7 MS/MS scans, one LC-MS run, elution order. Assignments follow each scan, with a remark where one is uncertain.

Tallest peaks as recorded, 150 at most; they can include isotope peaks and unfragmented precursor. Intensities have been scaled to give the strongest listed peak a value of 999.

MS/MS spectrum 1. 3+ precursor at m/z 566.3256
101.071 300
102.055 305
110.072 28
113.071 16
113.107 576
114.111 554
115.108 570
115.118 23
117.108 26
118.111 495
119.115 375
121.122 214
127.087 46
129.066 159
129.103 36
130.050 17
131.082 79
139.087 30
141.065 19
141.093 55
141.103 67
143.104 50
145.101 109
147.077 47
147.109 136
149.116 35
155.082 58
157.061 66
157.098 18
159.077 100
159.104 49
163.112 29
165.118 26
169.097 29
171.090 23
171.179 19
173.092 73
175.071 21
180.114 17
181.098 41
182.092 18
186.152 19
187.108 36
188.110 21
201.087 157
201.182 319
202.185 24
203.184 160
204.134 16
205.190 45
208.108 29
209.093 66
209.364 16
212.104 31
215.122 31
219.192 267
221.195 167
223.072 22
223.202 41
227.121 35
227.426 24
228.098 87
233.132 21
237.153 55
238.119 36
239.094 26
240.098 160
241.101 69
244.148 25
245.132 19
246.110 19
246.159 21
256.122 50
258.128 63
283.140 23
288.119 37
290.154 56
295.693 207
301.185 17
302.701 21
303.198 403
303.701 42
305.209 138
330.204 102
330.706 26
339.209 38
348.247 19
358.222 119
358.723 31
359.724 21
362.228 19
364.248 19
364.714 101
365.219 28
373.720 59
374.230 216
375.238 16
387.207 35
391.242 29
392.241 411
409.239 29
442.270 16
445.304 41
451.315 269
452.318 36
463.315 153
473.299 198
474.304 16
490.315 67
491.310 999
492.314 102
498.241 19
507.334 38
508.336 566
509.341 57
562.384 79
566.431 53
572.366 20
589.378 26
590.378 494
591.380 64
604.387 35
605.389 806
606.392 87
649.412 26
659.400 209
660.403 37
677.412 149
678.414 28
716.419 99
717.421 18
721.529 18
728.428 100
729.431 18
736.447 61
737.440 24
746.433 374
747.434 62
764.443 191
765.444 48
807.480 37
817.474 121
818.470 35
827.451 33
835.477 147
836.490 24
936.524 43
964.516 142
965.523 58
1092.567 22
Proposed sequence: (+304.21)-SVVSSAEQPGK(+304.21) (confidence 99%)
Assignments:
491.310,b2+
605.389,y3+
113.107,reporter
115.108,reporter
508.336,y2+
114.111,reporter
118.111,reporter
590.378,b3+
392.241,b1+
303.198,y3++
119.115,reporter
746.433,b5-H2O+
102.055,imm(E)
101.071,imm(Q)
451.315,y1+
121.122,reporter
659.400,b4-H2O+
473.299,b2-H2O+
764.443,b5+
201.087,internal AE
463.315,a2+
677.412,b4+
835.477,b6+
964.516,b7+
305.209,whole tag
817.474,b6-H2O+
492.314,b2+ isotope
159.077,internal SA
716.419,y4-NH3+
606.392,y3+ isotope
131.082,internal SA-CO
562.384,a3+
173.092,internal AE-CO
157.061,internal SS-H2O
591.380,b3+ isotope
747.434,b5-H2O+ isotope
736.447,a5+
965.523,b7+ isotope
155.082,internal PG
509.341,y2+ isotope
765.444,b5+ isotope
147.077,internal SS-CO
127.087,internal PG-CO
936.524,a7+
303.701,y3++ isotope
288.119,internal SAE
807.480,a6+
660.403,b4-H2O+ isotope
187.108,internal VS
452.318,y1+ isotope
818.470,b6-H2O+ isotope
169.097,internal VS-H2O
678.414,b4+ isotope
649.412,a4+
117.108,reporter
283.140,internal QPG
115.118,reporter
1092.567,b8+
175.071,internal SS
246.159,y2-NH3++
572.366,b3-H2O+
364.248,a1+
141.065,internal SA-H2O
717.421,y4-NH3+ isotope
474.304,b2-H2O+ isotope

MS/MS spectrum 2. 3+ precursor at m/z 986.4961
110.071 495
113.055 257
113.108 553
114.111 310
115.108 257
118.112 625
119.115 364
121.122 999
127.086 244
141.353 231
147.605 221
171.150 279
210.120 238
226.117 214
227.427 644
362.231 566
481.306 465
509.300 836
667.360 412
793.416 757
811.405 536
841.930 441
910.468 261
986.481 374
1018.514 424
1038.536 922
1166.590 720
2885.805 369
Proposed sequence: (+304.21)-GFP(+15.99)GNPGAP(+15.99)GSPGPAGHQGAVGSP(+15.99)GPAGPR (confidence 30%)
Assignments:
121.122,reporter
1038.536,y12+
509.300,b2+
793.416,b5+
1166.590,y13+
118.112,reporter
362.231,b1+
113.108,reporter
811.405,y9+
110.071,imm(H)
481.306,a2+
841.930,y19++
1018.514,b8+
667.360,y7+
119.115,reporter
114.111,reporter
910.468,y10+
115.108,reporter
226.117,internal PGA

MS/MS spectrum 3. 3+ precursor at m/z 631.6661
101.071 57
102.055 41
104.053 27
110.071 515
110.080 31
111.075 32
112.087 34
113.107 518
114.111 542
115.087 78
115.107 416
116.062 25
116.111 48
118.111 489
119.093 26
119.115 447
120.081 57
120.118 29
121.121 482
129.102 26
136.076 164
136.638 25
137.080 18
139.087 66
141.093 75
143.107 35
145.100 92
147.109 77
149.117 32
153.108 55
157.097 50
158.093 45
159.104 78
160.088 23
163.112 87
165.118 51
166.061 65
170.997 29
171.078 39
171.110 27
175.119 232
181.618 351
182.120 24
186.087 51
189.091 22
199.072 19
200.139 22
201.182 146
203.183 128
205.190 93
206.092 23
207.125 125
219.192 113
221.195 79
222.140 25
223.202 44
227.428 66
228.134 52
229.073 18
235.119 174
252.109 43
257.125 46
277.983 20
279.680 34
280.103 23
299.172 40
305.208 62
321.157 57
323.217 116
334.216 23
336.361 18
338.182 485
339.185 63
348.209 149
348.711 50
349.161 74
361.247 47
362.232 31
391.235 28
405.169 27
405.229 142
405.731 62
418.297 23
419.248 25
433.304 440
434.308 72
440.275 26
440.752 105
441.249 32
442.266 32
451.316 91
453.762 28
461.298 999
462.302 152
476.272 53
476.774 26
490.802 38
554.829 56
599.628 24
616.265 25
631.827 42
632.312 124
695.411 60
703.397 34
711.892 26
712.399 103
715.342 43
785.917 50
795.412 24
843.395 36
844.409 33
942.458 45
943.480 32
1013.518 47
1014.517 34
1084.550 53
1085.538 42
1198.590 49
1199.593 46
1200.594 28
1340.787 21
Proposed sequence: unassigned

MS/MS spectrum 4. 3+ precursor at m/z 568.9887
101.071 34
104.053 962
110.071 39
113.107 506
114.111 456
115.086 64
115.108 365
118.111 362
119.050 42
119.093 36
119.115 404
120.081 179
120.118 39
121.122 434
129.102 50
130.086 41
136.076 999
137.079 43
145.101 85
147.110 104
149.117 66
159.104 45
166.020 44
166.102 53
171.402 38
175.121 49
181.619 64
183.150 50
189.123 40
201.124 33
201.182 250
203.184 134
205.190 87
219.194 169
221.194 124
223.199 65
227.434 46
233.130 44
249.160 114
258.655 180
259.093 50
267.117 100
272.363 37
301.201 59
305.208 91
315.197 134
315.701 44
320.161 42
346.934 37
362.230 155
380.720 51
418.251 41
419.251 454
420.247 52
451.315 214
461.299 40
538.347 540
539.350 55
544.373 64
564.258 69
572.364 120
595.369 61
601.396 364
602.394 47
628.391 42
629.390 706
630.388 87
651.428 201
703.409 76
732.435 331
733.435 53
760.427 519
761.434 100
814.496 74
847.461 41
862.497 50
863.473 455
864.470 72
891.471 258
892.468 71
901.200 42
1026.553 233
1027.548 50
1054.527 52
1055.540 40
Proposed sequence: no peptide assigned

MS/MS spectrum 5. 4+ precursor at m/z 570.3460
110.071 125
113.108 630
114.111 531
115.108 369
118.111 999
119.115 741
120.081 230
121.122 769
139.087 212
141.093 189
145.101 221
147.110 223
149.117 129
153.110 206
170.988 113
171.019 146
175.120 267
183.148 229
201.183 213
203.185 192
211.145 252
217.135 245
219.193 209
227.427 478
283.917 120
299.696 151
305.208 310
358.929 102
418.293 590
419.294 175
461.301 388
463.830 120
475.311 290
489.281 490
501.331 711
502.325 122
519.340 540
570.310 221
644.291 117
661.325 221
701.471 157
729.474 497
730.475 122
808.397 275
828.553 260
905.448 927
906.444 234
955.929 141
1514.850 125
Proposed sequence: (+304.21)-LTPLVLK(+304.21)PFGN(+0.98)SINR (confidence 95%)
Assignments:
118.111,reporter
905.448,y8+
121.122,reporter
119.115,reporter
501.331,b2-H2O+
113.108,reporter
418.293,b1+
519.340,b2+
114.111,reporter
729.474,b4+
489.281,y4+
115.108,reporter
808.397,y7+
175.120,y1+
828.553,b5+
211.145,internal PL
906.444,y8+ isotope
183.148,internal PL-CO
661.325,y6+
419.294,b1+ isotope
730.475,b4+ isotope
644.291,y6-NH3+

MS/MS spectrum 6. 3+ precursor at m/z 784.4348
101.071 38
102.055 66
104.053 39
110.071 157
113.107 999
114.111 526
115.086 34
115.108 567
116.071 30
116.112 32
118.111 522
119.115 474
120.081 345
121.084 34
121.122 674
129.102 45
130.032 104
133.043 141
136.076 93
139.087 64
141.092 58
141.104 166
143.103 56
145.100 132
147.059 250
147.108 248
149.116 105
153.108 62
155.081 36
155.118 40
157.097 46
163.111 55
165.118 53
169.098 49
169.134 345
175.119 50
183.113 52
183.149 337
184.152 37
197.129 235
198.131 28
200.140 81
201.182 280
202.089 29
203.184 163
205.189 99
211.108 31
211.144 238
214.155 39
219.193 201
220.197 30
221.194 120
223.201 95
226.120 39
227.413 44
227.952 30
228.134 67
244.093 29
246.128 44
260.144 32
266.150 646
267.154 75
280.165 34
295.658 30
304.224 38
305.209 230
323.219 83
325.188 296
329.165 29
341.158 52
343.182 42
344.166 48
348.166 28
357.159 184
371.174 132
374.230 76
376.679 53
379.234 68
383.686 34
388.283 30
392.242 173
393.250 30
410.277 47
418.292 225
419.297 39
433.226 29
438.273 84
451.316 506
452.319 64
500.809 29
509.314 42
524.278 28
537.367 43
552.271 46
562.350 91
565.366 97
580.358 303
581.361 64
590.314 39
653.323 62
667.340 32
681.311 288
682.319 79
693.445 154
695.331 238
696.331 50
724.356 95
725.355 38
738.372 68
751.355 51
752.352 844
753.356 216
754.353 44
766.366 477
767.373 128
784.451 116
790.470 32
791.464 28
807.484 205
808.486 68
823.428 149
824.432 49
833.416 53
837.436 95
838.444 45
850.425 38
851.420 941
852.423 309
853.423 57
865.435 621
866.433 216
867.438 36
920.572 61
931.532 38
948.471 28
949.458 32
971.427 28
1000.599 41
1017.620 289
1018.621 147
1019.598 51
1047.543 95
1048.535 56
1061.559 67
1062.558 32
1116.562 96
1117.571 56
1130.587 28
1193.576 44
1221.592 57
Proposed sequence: (+304.21)-SC(+57.02)E(+14.02)AVPVC(+57.02)LPLNLEK(+304.21) (confidence 65%)
Assignments:
113.107,reporter
121.122,reporter
865.435,b5+
115.108,reporter
114.111,reporter
118.111,reporter
451.316,y1+
766.366,b4+
119.115,reporter
580.358,y2+
325.188,internal PLN
1017.620,y6+
695.331,b3+
305.209,whole tag
866.433,b5+ isotope
807.484,y4+
357.159,internal PVC(+57.02)
392.242,b1+
693.445,y3+
1018.621,y6+ isotope
133.043,imm(C(cam))
371.174,internal C(+57.02)LP
767.373,b4+ isotope
837.436,a5+
562.350,y2-H2O+
438.273,internal LPLN
738.372,a4+
808.486,y4+ isotope
1061.559,b7+
102.055,imm(E)
452.319,y1+ isotope
581.361,y2+ isotope
920.572,y5+
1221.592,b8+
696.331,b3+ isotope
552.271,b2+
838.444,a5+ isotope
509.314,y6++
1000.599,y6-NH3+
867.438,b5+ 2nd isotope
116.112,reporter
1062.558,b7+ isotope
667.340,a3+
393.250,b1+ isotope
524.278,a2+

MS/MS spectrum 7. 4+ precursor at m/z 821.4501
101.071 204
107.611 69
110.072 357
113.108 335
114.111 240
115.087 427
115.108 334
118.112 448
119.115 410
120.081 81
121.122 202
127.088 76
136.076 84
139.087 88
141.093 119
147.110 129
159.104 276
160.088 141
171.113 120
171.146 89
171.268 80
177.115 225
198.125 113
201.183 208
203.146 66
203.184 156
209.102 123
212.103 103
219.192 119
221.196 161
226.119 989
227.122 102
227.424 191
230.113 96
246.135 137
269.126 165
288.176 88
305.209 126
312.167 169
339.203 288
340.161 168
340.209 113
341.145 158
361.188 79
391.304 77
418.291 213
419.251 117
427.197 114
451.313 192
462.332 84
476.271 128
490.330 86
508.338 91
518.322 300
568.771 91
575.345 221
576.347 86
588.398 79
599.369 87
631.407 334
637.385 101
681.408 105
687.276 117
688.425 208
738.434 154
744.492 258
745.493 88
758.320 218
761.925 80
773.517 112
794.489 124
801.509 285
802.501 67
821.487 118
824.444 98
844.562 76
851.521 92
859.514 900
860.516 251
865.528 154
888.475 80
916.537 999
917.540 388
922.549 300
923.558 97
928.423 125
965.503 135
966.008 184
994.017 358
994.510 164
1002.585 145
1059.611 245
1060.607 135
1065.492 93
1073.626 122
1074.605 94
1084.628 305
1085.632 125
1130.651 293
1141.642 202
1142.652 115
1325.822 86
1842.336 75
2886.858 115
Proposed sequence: (+304.21)-NVLLDPQLVPGGGASEMAVAHALTE(+57.02)K(+304.21) (confidence 50%) / (+304.21)-NVLLDPQLVPGGGASEM(+57.02)AVAHALTEK(+304.21) (confidence 10%) / (+304.21)-NVLLDPQLVPGGGASEMAVAH(+57.02)ALTEK(+304.21) (confidence 5%) / (+304.21)-NVLLDPQLVPGGGASE(+57.02)MAVAHALTEK(+304.21) (confidence 5%)
These differ only in where the modification sits.
Assignments for the first candidate:
859.514,b5+
118.112,reporter
119.115,reporter
994.017,y17++
110.072,imm(H)
113.108,reporter
115.108,reporter
631.407,b3+
1084.628,b7+
518.322,b2+
922.549,y5+
1130.651,y7+
339.203,internal PQL
744.492,b4+
860.516,b5+ isotope
1059.611,y6+
114.111,reporter
101.071,imm(Q)
121.122,reporter
451.313,y1+
340.161,internal PGGGA
269.126,internal PGGG
341.145,internal DPQ
738.434,y3+
1060.607,y6+ isotope
1085.632,b7+ isotope
419.251,b1+
427.197,internal PGGGAS
340.209,internal PQL isotope
212.103,internal PGG
637.385,y2+
824.444,y12++
923.558,y5+ isotope
851.521,y4+
745.493,b4+ isotope
490.330,a2+
888.475,y14++

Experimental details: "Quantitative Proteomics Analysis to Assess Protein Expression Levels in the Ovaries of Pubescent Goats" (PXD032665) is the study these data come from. The sample is from Capra hircus. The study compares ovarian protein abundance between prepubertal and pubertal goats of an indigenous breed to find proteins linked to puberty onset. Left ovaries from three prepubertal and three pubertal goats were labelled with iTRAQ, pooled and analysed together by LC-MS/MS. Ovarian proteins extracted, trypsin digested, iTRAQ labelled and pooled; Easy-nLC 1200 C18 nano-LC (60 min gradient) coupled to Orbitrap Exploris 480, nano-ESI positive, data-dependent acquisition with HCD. Experimental condition: strain: Anhui white goat; material: ovary; itraq mix: prepubertal and pubertal ovaries. The enzyme used for digestion was trypsin.